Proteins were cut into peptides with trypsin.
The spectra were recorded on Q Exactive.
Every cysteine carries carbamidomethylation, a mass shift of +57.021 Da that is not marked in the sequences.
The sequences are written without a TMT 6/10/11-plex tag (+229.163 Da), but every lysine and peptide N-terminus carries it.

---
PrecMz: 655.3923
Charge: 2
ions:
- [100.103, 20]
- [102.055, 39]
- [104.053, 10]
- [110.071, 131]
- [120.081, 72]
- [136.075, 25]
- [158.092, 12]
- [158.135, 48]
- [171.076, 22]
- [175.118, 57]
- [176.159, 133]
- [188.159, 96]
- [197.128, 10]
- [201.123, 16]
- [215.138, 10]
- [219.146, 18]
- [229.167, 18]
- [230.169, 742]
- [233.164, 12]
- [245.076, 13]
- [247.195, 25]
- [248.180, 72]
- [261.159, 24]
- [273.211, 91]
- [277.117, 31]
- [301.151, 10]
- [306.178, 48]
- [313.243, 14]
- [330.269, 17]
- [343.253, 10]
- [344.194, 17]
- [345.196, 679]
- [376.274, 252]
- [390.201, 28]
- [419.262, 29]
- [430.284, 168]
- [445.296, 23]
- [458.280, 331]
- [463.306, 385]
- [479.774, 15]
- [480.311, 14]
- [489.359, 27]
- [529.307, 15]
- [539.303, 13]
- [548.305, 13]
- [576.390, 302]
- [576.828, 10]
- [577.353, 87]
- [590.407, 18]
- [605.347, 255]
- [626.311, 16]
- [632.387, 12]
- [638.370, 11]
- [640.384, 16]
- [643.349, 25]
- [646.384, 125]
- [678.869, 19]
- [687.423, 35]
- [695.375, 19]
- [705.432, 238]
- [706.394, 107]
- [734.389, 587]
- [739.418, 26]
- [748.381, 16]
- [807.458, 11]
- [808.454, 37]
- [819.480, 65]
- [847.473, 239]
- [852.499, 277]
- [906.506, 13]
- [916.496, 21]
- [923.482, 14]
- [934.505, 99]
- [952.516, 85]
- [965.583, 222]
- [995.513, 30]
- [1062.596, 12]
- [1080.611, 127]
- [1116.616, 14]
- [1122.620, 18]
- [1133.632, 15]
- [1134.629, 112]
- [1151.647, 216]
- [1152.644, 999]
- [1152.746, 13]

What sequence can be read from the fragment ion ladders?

From precursor m/z 655.3923 and charge 2+, the neutral mass comes to 1308.770 Da.

We read the y series from the C-terminus, starting from water plus a proton (19.018):
y1 376.274: +357.256 = K(+229.16)
y2 463.306: +87.032 = S
y3 576.390: +113.084 = L/I
y4 705.432: +129.042 = E
y5 852.499: +147.067 = F
y6 965.583: +113.084 = L/I
Remainder from the last y ion to MH+: 344.19 = D with the terminal +229.16

b ladder from the N-terminus, baseline proton = 1.007:
b1 345.196: +344.189 = D with the terminal +229.16
b2 458.280: +113.084 = L/I
b3 605.347: +147.067 = F
b4 734.389: +129.042 = E
b5 847.473: +113.084 = L/I
b6 934.505: +87.032 = S
Whole peptide (MH+, less water) minus the last b ion: 357.26 = K(+229.16)

So the match is DLFEISK, and its mass works out to 1308.769 Da. Telling L from I takes more than these masses.

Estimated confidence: near certain
Assigned peaks: y1 (376.274) | y2 (463.306) | y3 (576.390) | y4 (705.432) | y5 (852.499) | y6 (965.583) | b1 (345.196) | b2 (458.280) | b3 (605.347) | b4 (734.389) | b5 (847.473) | b6 (934.505) | y2-H2O (445.296) | y4-H2O (687.423) | b6-H2O (916.496) | a2 (430.284) | a3 (577.353) | a4 (706.394) | a5 (819.480) | a6 (906.506) | precursor-H2O++ (646.384) | int IS (201.123) | int LF-CO (233.164) | int LF (261.159) | int FE (277.117) | int LFE (390.201) | imm. E (102.055) | imm. F (120.081) | tag ion (230.169)